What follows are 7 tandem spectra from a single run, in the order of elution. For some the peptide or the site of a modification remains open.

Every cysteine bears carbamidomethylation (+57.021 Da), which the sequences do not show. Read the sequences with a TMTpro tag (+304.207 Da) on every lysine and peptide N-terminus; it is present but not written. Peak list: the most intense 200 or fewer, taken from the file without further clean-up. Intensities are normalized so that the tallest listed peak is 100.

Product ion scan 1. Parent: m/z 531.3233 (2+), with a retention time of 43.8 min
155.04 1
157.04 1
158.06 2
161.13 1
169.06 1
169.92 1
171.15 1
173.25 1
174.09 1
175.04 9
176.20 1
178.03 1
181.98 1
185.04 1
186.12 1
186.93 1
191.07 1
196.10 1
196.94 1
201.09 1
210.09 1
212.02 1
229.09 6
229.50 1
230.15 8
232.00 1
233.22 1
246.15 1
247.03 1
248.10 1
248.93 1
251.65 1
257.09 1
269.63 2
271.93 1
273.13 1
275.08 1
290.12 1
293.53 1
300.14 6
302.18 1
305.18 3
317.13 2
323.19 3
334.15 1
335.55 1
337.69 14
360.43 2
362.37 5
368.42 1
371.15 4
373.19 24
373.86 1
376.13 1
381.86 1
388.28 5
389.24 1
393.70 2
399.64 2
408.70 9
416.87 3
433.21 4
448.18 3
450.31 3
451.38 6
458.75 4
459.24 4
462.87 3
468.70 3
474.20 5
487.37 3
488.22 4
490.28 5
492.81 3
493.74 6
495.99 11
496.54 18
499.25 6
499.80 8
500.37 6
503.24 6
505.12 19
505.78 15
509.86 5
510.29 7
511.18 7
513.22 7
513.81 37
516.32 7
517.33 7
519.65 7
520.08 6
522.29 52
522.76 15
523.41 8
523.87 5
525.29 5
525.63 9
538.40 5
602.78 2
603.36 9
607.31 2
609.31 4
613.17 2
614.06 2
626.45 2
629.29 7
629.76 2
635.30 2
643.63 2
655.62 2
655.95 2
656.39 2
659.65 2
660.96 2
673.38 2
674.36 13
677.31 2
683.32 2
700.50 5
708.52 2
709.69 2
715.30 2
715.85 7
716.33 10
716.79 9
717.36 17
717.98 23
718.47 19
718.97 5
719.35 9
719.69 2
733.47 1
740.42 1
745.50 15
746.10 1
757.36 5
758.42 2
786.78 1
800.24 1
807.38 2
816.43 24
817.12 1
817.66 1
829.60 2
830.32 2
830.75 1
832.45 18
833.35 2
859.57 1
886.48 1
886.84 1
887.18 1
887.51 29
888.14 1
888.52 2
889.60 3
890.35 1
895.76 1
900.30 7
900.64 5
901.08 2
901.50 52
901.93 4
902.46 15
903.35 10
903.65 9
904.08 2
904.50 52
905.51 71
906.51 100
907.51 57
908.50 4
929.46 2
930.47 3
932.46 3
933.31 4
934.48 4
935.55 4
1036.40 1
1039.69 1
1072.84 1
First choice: GAGLAAAAR
Certainty: confident, 99%
Lower-ranked matches: none
Molecular formula: C39[13C]7H81N13[15N]2O13 | Monoisotopic mass: 1060.6314 Da
Annotated peaks:
175.04 → y1
229.09 → y2-NH3
230.15 → y5²⁺
300.14 → y3-NH3
371.15 → y4-NH3
388.28 → y4
389.24 → y4 iso1
433.21 → b2
459.24 → y5
490.28 → b3
522.29 → precursor-H2O²⁺
603.36 → b4
629.29 → y7
656.39 → b5-H2O
674.36 → b5
700.50 → y8
745.50 → b6
816.43 → b7
887.51 → b8

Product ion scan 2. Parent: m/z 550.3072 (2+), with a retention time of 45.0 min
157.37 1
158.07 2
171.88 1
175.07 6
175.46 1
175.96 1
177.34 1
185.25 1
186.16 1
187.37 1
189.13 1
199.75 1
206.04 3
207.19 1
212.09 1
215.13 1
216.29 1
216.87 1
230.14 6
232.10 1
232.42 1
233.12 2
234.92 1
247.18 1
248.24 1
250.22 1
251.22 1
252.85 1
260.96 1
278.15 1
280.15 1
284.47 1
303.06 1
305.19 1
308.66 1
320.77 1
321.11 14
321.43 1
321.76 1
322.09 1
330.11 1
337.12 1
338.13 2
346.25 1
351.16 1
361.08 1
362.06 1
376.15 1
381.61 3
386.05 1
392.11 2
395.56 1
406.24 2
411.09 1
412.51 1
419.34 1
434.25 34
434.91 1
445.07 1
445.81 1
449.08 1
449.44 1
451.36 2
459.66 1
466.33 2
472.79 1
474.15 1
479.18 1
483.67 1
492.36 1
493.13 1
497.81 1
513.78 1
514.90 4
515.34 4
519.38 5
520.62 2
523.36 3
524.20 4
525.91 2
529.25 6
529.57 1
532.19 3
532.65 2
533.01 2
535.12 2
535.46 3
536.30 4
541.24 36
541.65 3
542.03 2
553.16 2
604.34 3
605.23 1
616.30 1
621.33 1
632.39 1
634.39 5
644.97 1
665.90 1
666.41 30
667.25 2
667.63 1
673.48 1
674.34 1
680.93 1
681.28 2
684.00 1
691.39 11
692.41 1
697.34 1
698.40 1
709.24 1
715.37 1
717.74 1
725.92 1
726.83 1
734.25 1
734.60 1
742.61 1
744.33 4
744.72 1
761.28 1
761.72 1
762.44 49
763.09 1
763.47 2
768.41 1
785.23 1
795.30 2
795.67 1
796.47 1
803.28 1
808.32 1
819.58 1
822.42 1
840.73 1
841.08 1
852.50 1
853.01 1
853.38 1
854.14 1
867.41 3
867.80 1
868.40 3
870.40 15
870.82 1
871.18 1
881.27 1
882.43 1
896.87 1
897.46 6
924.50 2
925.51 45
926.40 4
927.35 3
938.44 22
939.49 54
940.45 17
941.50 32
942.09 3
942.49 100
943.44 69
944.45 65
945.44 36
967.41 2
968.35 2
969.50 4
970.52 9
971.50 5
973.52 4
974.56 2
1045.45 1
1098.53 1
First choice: EISGAYR
Certainty: confident, 99%
Lower-ranked matches: none
Molecular formula: C42[13C]7H79N11[15N]2O15 | Monoisotopic mass: 1098.5994 Da
Annotated peaks:
158.07 → y1-NH3
175.07 → y1
321.11 → y2-NH3
406.24 → a1
434.25 → b1
519.38 → a2
529.25 → b2-H2O
536.30 → y5-NH3
541.24 → precursor-H2O²⁺
634.39 → b3
666.41 → y6
667.25 → y6 iso1
691.39 → b4
692.41 → b4 iso1
744.33 → b5-H2O
762.44 → b5
897.46 → a6
925.51 → b6
926.40 → b6 iso1

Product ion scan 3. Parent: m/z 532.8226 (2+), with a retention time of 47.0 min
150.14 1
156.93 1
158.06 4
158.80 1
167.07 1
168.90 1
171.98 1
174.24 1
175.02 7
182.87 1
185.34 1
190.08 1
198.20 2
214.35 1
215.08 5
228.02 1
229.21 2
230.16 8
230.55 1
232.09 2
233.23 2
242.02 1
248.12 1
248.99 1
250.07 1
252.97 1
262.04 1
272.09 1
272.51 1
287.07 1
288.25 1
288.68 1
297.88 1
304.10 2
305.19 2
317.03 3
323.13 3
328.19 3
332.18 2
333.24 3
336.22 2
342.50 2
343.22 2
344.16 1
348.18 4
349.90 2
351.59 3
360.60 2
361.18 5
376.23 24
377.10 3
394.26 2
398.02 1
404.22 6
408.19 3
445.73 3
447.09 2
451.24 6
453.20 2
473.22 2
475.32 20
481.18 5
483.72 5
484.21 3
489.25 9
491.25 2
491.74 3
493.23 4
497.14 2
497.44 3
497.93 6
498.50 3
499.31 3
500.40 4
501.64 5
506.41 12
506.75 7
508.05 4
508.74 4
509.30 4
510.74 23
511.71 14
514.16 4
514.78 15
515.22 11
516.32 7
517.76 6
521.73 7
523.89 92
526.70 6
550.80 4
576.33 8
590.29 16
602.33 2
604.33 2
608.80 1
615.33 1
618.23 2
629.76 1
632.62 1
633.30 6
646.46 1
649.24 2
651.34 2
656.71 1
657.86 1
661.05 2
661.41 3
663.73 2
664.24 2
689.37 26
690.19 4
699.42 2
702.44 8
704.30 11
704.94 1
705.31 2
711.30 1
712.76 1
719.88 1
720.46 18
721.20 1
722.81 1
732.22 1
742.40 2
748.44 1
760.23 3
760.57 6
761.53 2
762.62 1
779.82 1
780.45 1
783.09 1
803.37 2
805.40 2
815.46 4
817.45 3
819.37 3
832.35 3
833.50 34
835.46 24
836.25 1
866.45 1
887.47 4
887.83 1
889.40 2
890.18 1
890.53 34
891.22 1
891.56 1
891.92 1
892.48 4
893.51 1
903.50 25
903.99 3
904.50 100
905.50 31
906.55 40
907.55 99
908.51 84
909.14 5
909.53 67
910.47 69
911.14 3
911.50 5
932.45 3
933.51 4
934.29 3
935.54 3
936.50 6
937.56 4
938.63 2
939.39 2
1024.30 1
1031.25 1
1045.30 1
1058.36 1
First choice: AVTGSLGR
Certainty: confident, 99%
Lower-ranked matches: none
Molecular formula: C39[13C]7H82N12[15N]2O14 | Monoisotopic mass: 1063.6310 Da
Annotated peaks:
158.06 → y1-NH3
175.02 → y1
215.08 → y2-NH3
232.09 → y2
328.19 → y3-NH3
348.18 → a1
376.23 → b1
377.10 → b1 iso1
475.32 → b2
489.25 → y5
523.89 → precursor-H2O²⁺
576.33 → b3
590.29 → y6
633.30 → b4
689.37 → y7
690.19 → y7 iso1
702.44 → b5-H2O
720.46 → b5
815.46 → b6-H2O
833.50 → b6
890.53 → b7

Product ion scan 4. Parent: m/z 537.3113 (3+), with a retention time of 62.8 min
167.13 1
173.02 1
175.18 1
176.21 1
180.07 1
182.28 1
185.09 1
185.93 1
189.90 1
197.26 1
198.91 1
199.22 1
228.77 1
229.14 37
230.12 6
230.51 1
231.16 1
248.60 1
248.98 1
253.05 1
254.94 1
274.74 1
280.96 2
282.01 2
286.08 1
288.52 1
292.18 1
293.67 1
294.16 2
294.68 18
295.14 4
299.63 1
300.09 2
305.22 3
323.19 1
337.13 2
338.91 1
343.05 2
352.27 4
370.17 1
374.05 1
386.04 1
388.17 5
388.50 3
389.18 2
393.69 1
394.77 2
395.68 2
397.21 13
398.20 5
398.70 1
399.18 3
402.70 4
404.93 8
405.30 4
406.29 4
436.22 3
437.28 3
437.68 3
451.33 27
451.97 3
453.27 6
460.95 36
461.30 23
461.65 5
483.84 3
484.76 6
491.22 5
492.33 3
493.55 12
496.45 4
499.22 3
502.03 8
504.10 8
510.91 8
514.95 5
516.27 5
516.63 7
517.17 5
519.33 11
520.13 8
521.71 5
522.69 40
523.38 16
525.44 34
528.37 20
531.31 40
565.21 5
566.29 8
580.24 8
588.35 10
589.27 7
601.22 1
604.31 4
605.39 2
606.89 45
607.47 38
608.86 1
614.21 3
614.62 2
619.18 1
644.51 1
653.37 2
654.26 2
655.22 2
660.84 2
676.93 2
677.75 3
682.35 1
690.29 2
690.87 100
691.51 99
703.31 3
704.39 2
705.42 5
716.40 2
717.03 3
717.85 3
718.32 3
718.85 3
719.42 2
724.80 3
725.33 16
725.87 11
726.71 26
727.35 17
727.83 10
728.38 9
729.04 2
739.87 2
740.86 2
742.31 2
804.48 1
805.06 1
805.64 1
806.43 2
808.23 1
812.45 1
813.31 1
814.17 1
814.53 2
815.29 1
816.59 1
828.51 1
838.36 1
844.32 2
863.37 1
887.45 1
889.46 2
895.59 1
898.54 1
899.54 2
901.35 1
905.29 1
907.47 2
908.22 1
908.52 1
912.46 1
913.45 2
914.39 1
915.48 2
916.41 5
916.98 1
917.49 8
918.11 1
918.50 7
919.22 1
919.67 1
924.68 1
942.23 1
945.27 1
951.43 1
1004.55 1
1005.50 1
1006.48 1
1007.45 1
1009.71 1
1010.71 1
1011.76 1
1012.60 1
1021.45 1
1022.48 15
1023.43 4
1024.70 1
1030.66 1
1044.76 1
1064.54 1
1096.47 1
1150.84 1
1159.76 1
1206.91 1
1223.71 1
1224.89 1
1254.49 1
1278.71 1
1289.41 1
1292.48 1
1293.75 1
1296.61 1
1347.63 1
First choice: WLTTTDHK
Certainty: probable, 90%
Lower-ranked matches: none
Molecular formula: C61[13C]14H118N14[15N]4O20 | Monoisotopic mass: 1608.9121 Da
Annotated peaks:
294.68 → y2²⁺
402.70 → y4²⁺
451.33 → y1
453.27 → y5²⁺
491.22 → b1
531.31 → precursor-H2O³⁺
580.24 → b7²⁺
588.35 → y2
604.31 → b2
605.39 → b2 iso1
703.31 → y3
705.42 → b3
806.43 → b4
1022.48 → b6
1023.43 → b6 iso1

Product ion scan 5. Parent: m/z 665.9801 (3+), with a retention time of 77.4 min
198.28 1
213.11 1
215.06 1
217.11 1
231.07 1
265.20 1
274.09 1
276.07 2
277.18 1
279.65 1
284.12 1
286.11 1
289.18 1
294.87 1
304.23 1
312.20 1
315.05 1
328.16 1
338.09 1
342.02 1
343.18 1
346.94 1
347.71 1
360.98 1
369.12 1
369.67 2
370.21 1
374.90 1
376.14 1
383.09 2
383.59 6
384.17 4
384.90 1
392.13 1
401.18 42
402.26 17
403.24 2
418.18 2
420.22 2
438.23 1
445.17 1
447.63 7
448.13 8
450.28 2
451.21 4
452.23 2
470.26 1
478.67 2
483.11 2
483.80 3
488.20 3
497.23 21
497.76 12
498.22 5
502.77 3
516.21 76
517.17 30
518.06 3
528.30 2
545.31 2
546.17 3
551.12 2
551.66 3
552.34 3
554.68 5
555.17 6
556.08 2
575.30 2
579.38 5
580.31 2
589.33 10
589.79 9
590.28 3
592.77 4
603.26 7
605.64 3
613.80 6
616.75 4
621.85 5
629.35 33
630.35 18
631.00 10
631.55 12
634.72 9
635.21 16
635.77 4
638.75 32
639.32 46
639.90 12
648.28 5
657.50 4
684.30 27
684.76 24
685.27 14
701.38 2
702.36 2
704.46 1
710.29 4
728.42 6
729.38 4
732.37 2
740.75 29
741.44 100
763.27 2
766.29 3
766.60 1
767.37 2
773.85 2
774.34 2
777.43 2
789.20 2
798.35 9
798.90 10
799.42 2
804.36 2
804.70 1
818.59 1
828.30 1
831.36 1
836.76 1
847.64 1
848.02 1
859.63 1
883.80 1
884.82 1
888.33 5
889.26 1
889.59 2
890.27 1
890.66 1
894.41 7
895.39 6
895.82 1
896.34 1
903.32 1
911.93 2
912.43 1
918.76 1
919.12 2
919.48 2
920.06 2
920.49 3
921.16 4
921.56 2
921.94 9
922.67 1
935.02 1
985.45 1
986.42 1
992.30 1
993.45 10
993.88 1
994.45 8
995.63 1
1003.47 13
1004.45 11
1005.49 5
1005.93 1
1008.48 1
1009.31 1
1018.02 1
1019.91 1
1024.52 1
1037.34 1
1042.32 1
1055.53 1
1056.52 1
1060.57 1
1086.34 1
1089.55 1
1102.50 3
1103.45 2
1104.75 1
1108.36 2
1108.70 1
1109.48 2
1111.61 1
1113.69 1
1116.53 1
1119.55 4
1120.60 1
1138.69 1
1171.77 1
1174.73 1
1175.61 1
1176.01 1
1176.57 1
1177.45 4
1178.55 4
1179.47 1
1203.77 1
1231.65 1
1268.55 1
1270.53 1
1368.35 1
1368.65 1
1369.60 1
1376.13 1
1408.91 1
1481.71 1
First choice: DWCQVDCVLDPER
Certainty: confident, 99%
Lower-ranked matches: none
Molecular formula: C78[13C]7H131N21[15N]2O28S2 | Monoisotopic mass: 1994.9151 Da
Annotated peaks:
384.17 → y3-NH3
401.18 → y3
420.22 → b1
497.23 → b5²⁺
516.21 → y4
517.17 → y4 iso1
551.66 → y9²⁺
629.35 → y5
635.21 → b7²⁺
684.30 → b8²⁺
728.42 → y6
740.75 → b9²⁺
766.29 → b3
798.35 → b10²⁺
888.33 → y7
889.26 → y7 iso1
894.41 → b4
993.45 → b5
1003.47 → y8
1102.50 → y9
1103.45 → y9 iso1

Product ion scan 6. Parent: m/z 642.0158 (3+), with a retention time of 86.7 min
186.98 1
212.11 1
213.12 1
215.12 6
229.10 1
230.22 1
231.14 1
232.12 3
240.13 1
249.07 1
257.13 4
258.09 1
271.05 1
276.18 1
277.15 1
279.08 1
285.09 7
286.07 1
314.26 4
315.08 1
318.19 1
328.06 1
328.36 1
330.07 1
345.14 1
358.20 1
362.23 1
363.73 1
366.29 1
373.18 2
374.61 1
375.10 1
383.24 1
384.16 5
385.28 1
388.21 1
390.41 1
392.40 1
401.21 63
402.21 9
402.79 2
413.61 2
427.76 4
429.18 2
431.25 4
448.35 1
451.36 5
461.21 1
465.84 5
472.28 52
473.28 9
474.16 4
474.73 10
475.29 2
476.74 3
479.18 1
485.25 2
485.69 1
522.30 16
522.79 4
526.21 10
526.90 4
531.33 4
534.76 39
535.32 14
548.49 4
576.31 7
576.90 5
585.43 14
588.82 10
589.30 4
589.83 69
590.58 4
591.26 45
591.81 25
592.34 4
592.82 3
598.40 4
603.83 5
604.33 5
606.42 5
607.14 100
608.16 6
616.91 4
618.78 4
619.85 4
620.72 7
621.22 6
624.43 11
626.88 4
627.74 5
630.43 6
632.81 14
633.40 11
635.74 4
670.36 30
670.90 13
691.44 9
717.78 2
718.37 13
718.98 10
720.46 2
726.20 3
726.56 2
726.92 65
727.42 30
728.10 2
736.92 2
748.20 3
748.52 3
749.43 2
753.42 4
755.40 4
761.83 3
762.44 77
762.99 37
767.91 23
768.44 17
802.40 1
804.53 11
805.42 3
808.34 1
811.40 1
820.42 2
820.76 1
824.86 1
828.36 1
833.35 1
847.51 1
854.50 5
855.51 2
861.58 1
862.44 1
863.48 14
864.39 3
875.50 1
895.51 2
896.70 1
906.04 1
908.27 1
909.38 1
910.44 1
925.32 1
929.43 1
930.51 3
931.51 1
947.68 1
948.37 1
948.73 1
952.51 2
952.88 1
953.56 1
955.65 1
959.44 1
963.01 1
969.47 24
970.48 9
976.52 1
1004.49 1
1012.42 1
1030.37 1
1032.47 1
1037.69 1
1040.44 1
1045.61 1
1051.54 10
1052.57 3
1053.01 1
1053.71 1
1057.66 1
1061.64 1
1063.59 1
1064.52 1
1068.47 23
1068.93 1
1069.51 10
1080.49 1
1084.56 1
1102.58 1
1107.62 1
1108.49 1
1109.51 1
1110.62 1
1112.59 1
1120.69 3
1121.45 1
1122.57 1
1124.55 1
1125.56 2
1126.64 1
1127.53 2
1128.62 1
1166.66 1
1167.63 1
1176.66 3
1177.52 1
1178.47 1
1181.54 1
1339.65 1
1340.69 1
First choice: SGELIGSLDYLAPER
Certainty: probable, 90%
Lower-ranked matches: none
Molecular formula: C79[13C]7H139N19[15N]2O28 | Monoisotopic mass: 1923.0274 Da
Annotated peaks:
401.21 → y3
402.21 → y3 iso1
472.28 → y4
473.28 → y4 iso1
474.73 → b7²⁺
522.30 → b8-H2O²⁺
531.33 → b8²⁺
585.43 → y5
588.82 → b9²⁺
670.36 → b10²⁺
691.44 → b4
726.92 → b11²⁺
748.52 → y6
762.44 → b12²⁺
804.53 → b5
805.42 → b5 iso1
863.48 → y7
864.39 → y7 iso1
1120.69 → y10
1176.66 → b9
1177.52 → b9 iso1

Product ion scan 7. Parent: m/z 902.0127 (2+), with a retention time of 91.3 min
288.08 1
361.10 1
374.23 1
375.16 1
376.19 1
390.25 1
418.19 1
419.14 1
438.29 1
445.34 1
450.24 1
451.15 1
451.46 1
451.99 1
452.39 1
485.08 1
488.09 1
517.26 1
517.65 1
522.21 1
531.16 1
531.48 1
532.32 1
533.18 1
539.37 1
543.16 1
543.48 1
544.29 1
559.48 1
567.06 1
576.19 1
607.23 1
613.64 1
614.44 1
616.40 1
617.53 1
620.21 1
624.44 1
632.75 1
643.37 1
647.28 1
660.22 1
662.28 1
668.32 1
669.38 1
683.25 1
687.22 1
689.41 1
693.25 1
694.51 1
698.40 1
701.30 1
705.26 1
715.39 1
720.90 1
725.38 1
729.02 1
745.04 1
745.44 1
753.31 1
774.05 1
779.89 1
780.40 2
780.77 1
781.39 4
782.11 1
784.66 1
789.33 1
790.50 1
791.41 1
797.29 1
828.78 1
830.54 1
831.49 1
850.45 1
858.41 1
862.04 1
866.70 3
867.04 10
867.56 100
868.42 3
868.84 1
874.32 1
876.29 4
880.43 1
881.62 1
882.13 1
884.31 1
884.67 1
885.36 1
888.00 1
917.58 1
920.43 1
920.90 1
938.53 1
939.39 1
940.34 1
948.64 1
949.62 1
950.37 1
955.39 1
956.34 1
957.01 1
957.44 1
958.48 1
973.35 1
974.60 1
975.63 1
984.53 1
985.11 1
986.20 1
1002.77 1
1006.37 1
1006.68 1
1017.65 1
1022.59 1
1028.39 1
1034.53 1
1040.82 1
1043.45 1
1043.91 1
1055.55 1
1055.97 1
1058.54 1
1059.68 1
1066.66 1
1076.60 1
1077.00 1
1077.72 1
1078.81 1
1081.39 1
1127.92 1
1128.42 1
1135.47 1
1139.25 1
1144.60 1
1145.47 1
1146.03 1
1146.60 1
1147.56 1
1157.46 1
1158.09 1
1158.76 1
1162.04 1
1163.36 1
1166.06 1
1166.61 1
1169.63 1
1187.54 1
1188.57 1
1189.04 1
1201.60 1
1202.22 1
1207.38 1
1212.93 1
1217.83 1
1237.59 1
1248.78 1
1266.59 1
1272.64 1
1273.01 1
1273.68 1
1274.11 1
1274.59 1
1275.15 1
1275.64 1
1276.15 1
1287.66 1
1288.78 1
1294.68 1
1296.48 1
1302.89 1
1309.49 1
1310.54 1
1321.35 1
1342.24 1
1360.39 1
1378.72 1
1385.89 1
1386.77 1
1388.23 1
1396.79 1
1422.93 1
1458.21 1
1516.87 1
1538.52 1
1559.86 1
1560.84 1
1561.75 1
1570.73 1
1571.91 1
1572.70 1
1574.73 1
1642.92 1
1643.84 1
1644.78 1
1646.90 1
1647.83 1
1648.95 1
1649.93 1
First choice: LVVVDLDVDGGELR
Certainty: possible, 60%
Lower-ranked matches: none
Annotated peaks: none made

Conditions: Sample source (organism): Streptomyces formicae. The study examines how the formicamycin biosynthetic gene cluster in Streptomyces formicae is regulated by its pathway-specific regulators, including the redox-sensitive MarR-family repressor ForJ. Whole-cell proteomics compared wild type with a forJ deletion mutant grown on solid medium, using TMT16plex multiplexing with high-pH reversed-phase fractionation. The sample: material: whole-cell biomass; medium: SFM agar; time: 5 days growth. Proteins were subjected to digestion with trypsin. Instrument: Orbitrap Eclipse (fragmentation by CID). Expect fragment mass errors of up to 0.5 m/z.